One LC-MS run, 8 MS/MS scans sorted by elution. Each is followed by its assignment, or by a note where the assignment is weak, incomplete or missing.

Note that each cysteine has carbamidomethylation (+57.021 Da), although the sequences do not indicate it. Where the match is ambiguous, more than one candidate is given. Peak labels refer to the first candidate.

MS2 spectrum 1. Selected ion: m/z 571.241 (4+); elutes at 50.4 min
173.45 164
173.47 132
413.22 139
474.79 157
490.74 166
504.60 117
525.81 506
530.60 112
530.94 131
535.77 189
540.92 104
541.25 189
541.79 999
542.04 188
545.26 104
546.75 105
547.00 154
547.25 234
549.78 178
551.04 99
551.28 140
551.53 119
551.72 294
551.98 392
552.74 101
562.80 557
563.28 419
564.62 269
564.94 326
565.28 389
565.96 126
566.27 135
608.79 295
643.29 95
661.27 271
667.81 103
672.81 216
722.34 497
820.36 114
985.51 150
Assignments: 552.74 -> y9-NH3 2+
Putative IDs:
1. KEEEEEEEENRMSEEAER (prob. 0.45)
2. CNICIEKNGGCNHMTSAGCV (prob. 0.10)
More than one peptide fits the precursor and some of the fragments.

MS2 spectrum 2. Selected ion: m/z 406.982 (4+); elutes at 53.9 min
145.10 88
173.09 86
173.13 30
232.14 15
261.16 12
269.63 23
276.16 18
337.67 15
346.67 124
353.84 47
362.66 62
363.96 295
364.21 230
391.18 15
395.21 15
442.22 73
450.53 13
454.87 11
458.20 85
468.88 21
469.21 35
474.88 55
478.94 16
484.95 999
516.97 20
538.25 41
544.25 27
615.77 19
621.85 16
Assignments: 621.85 -> y11 2+, 484.95 -> y13 3+, 363.96 -> y13 4+, 173.09 -> b2, 145.10 -> a2, 364.21 -> y13 4+ isotope
Putative IDs:
1. TAPLSTTSREHILAK (prob. 0.60)

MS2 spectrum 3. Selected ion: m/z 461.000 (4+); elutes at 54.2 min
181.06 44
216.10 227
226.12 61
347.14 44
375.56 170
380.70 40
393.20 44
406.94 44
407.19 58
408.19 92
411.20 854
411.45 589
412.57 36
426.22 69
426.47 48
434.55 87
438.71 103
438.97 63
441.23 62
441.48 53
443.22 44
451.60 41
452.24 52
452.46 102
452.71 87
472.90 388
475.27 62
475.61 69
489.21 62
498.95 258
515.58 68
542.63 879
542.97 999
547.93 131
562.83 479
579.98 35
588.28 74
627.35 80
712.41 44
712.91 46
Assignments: 562.83 -> y9 2+, 375.56 -> y9 3+, 627.35 -> y10 2+, 451.60 -> y11 3+, 712.41 -> y12 2+, 475.27 -> y12 3+, 498.95 -> y13 3+, 542.63 -> y14 3+, 216.10 -> b2, 347.14 -> b3, 489.21 -> b5, 588.28 -> b6, 475.61 -> y12 3+ isotope, 542.97 -> y14 3+ isotope, 712.91 -> y12 2+ isotope
Putative IDs:
1. SQMAAVEPERTPLQRK (prob. 0.90)
Theoretical neutral mass: 1839.9625 Da; Intensity explained: 52%; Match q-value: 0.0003; Species: Mus musculus

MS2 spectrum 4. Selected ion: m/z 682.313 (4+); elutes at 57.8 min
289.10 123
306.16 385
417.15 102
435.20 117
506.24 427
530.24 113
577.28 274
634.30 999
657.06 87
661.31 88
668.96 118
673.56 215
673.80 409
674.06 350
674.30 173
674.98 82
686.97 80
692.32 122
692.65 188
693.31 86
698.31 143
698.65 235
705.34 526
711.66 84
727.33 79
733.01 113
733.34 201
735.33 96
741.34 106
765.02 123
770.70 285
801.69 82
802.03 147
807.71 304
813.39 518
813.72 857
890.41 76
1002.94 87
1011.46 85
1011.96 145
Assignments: 306.16 -> y2, 435.20 -> y3, 506.24 -> y4, 577.28 -> y5, 634.30 -> y6, 705.34 -> y7, 890.41 -> y9, 733.01 -> y19 3+, 770.70 -> y20 3+, 813.39 -> y21 3+, 289.10 -> b2, 417.15 -> b3, 530.24 -> b4, 661.31 -> b10 2+, 1011.46 -> b16 2+, 698.31 -> b17 3+, 1002.94 -> b16-NH3 2+, 698.65 -> b17 3+ isotope, 733.34 -> y19 3+ isotope, 813.72 -> y21 3+ isotope, 1011.96 -> b16 2+ isotope
Putative IDs:
1. CQQLQQEYSRKEEEGQAGAAEMR (prob. 0.99)
Theoretical neutral mass: 2725.2184 Da; Intensity explained: 67%; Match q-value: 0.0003; Species: Mus musculus

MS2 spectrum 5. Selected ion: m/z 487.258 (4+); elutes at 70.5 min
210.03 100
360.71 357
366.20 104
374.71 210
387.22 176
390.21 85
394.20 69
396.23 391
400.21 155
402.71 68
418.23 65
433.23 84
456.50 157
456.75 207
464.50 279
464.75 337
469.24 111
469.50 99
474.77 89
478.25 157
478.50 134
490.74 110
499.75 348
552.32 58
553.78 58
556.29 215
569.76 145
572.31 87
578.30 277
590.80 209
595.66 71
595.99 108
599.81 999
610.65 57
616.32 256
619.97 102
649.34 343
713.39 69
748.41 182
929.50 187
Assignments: 390.21 -> y4, 402.71 -> y8 2+, 499.75 -> y10 2+, 556.29 -> y11 2+, 599.81 -> y12 2+, 400.21 -> y12 3+, 433.23 -> y13 3+, 616.32 -> y19 3+, 578.30 -> b6, 649.34 -> b7, 748.41 -> b8, 374.71 -> b8 2+, 418.23 -> b9 2+, 474.77 -> b10 2+, 490.74 -> y10-H2O 2+, 590.80 -> y12-H2O 2+, 366.20 -> b8-NH3 2+
Putative IDs:
1. VNIHGGAVSLGHPIGM[Oxidation]SGAR (prob. 0.90)
Theoretical neutral mass: 1944.9952 Da; Intensity explained: 52%; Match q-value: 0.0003; Species: Mus musculus

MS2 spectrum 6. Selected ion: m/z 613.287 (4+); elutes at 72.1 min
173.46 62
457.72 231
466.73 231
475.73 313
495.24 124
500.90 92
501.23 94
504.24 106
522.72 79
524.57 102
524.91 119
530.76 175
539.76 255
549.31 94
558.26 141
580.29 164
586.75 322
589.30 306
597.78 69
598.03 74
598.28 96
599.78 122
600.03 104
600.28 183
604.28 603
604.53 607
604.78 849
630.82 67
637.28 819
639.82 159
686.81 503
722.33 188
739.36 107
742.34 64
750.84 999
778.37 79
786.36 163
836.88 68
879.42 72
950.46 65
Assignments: 522.72 -> y8 2+, 586.75 -> y9 2+, 637.28 -> y10 2+, 686.81 -> y11 2+, 722.33 -> y12 2+, 750.84 -> y13 2+, 500.90 -> y13 3+, 786.36 -> y14 2+, 524.57 -> y14 3+, 836.88 -> y15 2+, 558.26 -> y15 3+, 778.37 -> b6, 879.42 -> b7, 950.46 -> b8, 475.73 -> b8 2+, 504.24 -> b9 2+, 539.76 -> b10 2+, 589.30 -> b11 2+, 639.82 -> b12 2+, 466.73 -> b8-H2O 2+, 495.24 -> b9-H2O 2+, 530.76 -> b10-H2O 2+, 580.29 -> b11-H2O 2+, 630.82 -> b12-H2O 2+, 501.23 -> y13 3+ isotope, 524.91 -> y14 3+ isotope
Putative IDs:
1. EYRDLTTAGAVTQCYRDM[Oxidation]GAR (prob. 0.90)
Theoretical neutral mass: 2449.1114 Da; Intensity explained: 64%; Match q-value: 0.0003; Species: Mus musculus

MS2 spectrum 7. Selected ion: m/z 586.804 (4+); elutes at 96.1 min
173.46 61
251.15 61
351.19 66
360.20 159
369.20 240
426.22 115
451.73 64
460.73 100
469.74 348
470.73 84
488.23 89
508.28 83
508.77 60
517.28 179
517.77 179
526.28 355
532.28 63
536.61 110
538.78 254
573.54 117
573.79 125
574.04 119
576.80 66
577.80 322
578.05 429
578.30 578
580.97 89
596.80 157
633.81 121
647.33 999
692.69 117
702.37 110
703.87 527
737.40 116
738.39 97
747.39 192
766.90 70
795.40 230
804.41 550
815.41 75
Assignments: 532.28 -> y9 2+, 596.80 -> y10 2+, 647.33 -> y11 2+, 703.87 -> y12 2+, 747.39 -> y13 2+, 804.41 -> y14 2+, 536.61 -> y14 3+, 251.15 -> b2, 737.40 -> b7, 369.20 -> b7 2+, 426.22 -> b8 2+, 469.74 -> b9 2+, 526.28 -> b10 2+, 576.80 -> b11 2+, 795.40 -> y14-H2O 2+, 360.20 -> b7-H2O 2+, 460.73 -> b9-H2O 2+, 517.28 -> b10-H2O 2+, 517.77 -> b10-H2O 2+ isotope
Putative IDs:
1. LHLGSTQNSLTEADFQELGRK (prob. 0.90)
Theoretical neutral mass: 2343.1819 Da; Intensity explained: 60%; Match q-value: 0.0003; Species: Mus musculus

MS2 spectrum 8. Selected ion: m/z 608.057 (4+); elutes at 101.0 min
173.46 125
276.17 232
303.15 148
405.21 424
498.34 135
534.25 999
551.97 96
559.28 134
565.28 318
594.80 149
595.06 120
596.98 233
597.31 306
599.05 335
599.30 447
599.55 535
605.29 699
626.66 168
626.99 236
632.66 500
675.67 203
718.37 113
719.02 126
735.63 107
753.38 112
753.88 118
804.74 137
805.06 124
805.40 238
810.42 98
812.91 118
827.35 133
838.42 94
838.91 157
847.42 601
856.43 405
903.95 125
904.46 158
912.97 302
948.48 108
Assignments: 276.17 -> y2, 405.21 -> y3, 534.25 -> y4, 605.29 -> y5, 303.15 -> y5 2+, 718.37 -> y6, 805.40 -> y7, 812.91 -> b13 2+, 856.43 -> b14 2+, 912.97 -> b15 2+, 948.48 -> b16 2+, 632.66 -> b16 3+, 675.67 -> b17 3+, 753.38 -> b12-H2O 2+, 753.88 -> b12-NH3 2+, 847.42 -> b14-H2O 2+, 903.95 -> b15-H2O 2+, 904.46 -> b15-H2O 2+ isotope
Putative IDs:
1. QLIEFQHRNDELTSLAEETR (prob. 0.90)
Theoretical neutral mass: 2428.1983 Da; Intensity explained: 57%; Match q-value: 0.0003; Species: Mus musculus

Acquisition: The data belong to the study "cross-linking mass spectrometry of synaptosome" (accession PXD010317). The sample was taken from Mus musculus. Synaptosomes/microsomes isolated by sucrose-gradient centrifugation, cross-linked with 1 mM DSSO, reduced, alkylated, Lys-C/trypsin digested, SCX fractionated; C18 reversed-phase LC on Orbitrap with CID-MS2-MS3-ETD-MS2 acquisition. Digestion enzyme: trypsin. The peptide ions were fragmented by CID; the mass spectrometer was LTQ Orbitrap Elite.